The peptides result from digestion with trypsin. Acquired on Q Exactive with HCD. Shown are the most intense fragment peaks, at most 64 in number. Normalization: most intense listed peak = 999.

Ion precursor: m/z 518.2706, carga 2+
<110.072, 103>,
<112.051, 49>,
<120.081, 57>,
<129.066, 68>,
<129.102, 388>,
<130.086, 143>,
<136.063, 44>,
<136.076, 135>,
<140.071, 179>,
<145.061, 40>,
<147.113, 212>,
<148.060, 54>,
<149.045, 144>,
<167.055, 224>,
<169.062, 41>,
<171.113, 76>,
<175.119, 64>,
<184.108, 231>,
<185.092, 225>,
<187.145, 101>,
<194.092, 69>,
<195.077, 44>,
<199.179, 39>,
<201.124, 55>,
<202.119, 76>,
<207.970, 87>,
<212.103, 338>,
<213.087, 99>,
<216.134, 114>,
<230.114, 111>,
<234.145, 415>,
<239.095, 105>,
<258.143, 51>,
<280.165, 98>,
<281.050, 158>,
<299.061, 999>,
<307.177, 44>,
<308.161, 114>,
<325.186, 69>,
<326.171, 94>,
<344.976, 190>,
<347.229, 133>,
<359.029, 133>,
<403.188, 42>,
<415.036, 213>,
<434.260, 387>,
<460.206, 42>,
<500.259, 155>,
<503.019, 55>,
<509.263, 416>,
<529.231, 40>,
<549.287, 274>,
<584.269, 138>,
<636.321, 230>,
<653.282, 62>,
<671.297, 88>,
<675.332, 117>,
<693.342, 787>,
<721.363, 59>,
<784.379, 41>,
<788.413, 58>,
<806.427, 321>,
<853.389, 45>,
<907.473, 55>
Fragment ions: 147.113: y1+ +K; 234.145: y2+ +S; 347.229: y3+ +L; 434.260: y4+ +S; 549.287: y5+ +N(deam); 636.321: y6+ +S; 693.342: y7+ +G; 806.427: y8+ +L; 907.473: y9+ +T; 230.114: b2+ +QT; 129.102: y1-H2O+; 130.086: y1-NH3+; 216.134: y2-H2O+; 675.332: y7-H2O+; 788.413: y8-H2O+; 212.103: b2-H2O+; 213.087: b2-NH3+; 325.186: b3-H2O+; 326.171: b3-NH3+; 584.269: b6-H2O+; 671.297: b7-H2O+; 784.379: b8-H2O+; 202.119: a2+; 509.263: p-H2O++; 145.061: int(GS); 171.113: int(LG); 201.124: int(SL); 258.143: int(LGS)
Plausible peptides:
#1 QTLGSN(deam)SLSK, secure
Modifications: deamidation on N6
Elemental formula: C42H74N12O18
Monoisotopic mass: 1034.5244 Da
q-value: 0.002
Precursor neutral mass: 1034.527 Da
Residues the ladder does not order: none